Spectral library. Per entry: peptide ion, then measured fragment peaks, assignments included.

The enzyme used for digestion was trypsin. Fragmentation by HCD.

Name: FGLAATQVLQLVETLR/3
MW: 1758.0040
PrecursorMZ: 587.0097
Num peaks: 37
133.085 22
136.075 16
146.808 11
154.984 12
158.092 18 y1-NH3
167.152 10
170.544 10
175.118 100 y1
184.169 61
185.163 16
187.144 13
197.127 19
202.274 13
205.096 19 b2
230.113 30 int TQ
242.149 57 int LQ
294.660 14
299.176 14
318.181 20 b3
326.160 21
344.192 18
366.191 29
389.253 35 y3
429.209 18
446.215 16
447.225 18
466.279 18
486.248 64
518.295 63 y4
617.361 67 y5
730.447 62 y6
747.845 32
841.479 29 y7-NH3
858.505 27 y7
971.584 22 y8
1254.239 22
1401.143 20
Conf.: 0.99

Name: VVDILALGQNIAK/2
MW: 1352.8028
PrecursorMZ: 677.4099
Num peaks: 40
101.071 10 imm. Q
110.071 31
120.081 29
129.102 33 y1-H2O
130.086 11 y1-NH3
133.086 27
136.075 21
147.112 32 y1
171.148 66 a2
175.118 31
187.071 60
199.144 43 b2
201.123 35 y2-NH3
215.139 22
218.148 13 y2
227.174 24 int IL
228.133 41 int NI
229.117 28 int DI
243.133 12
244.163 33
300.128 12 int GQN
300.158 9
312.153 10
314.169 100 b3
328.186 10 int VDI
331.232 9 y3
340.150 23
342.200 12 int DIL
397.170 30
399.260 9
413.227 9
473.234 29
526.213 25
586.323 20
630.350 43 y6
699.408 44
743.435 27 y7
812.483 14
814.478 46 y8
927.553 30 y9
Conf.: 0.99

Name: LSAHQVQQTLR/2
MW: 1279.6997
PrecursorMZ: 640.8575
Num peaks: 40
92.328 16
93.044 3
101.071 4 imm. Q
110.072 100 imm. H
115.087 3
125.107 2
129.102 3
136.076 3
136.610 2
138.066 3
155.093 9
158.092 4 y1-NH3
173.129 4 a2
175.119 28 y1
178.134 7
181.108 8 int AH-CO
183.113 5 b2-H2O
192.077 3
201.124 2 b2
209.103 5 int AH
212.103 3
217.117 3
244.166 4 a3
249.098 4
266.126 9 int HQ
266.333 3
296.135 5 int SAH
381.224 4 a4
381.373 2
409.219 3 b4
422.255 3
426.248 4
505.780 3
517.307 3 y4
645.368 10 y5
646.362 3
744.433 18 y6
747.480 3
872.493 21 y7
873.484 9
Conf.: 0.99

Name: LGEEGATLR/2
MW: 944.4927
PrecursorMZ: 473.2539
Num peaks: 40
70.066 14
72.081 4
83.061 5
84.045 10 imm. E-H2O
86.097 100 imm. L/I
87.056 3
102.055 18 imm. E
110.072 41
112.087 4 imm. R-NH3
116.071 2
120.081 7
136.076 3
143.118 7 a2
158.092 6 y1-NH3
159.077 4 int GE-CO
166.061 12
171.113 14 b2
175.087 3
175.119 23 y1
178.134 6
187.072 8 int GE
195.089 4
201.124 4
223.156 6
230.114 2 int GAT
234.124 7
235.108 9
241.082 3
251.150 10
271.177 3 y2-NH3
288.203 3 y2
342.178 6
359.203 3
389.251 4 y3
517.309 14 y5
646.353 7 y6
692.371 3
693.375 10
775.396 2 y7
832.415 5 y8
Conf.: 0.99

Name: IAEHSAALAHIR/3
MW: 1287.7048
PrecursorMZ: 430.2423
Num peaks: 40
110.071 100 imm. H
157.133 24 a2
159.076 6 int SA
173.092 6
175.119 30 y1
185.128 15 b2
209.103 8 int AH
213.134 23 y3^2
221.103 11
223.154 5
225.098 13 int HS
230.113 5 int SAA
248.653 8 y4^2
249.098 13 int EH-H2O
267.108 18 int EH
288.202 20 y2
320.134 6 int AEH-H2O
322.187 5 int LAH
325.853 10 y9^3
336.130 5
338.145 12 int AEH
367.171 5 int HSAA
407.166 7
408.234 8 y3-NH3
425.178 5 int AEHS
425.261 33 y3
478.203 9
479.271 19 y4-NH3
488.277 15 y9^2
496.217 7
496.297 45 y4
567.251 10
591.288 5 b6-H2O
609.296 6 b6
609.383 18 y5
680.331 11 b7
680.421 19 y6
681.434 7
751.458 26 y7
838.488 46 y8
Conf.: 0.99